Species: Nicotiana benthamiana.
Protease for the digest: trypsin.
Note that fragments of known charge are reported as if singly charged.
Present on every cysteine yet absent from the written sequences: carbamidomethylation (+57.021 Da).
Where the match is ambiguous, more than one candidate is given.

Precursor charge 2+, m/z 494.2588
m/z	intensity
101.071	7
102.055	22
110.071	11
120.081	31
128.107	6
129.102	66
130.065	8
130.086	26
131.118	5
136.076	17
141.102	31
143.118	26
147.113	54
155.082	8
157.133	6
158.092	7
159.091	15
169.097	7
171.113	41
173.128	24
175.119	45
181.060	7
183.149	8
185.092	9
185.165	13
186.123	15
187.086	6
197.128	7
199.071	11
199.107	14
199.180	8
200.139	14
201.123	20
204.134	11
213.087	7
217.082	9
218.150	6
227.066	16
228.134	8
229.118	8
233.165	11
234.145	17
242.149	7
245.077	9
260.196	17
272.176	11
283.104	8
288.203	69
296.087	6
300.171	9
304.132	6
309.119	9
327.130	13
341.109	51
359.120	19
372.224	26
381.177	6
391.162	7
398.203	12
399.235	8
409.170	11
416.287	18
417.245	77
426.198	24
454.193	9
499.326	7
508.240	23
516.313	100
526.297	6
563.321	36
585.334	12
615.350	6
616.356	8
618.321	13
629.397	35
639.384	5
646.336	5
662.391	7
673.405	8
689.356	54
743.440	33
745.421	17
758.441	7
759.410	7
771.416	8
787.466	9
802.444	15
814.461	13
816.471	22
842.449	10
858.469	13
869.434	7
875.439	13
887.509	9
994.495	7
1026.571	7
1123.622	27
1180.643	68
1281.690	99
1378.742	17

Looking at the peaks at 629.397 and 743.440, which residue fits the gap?
Gap 114.043: asparagine (N), residue mass 114.043.

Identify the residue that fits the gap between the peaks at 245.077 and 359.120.
Gap of 114.043 observed, consistent with residue mass 114.043 for asparagine (N).

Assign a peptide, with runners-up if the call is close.
EDNLVEIR (prob. 0.99)

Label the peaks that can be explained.
516.313: y4; 417.245: y3; 288.203: y2; 341.109: b3-H2O; 175.119: y1; 629.397: y5; 743.440: y6; 372.224: y6^2; 102.055: a1; 359.120: b3; 227.066: b2-H2O; 858.469: y7; 217.082: a2; 454.193: b4-H2O; 245.077: b2; 399.235: y3-H2O; 158.092: y1-NH3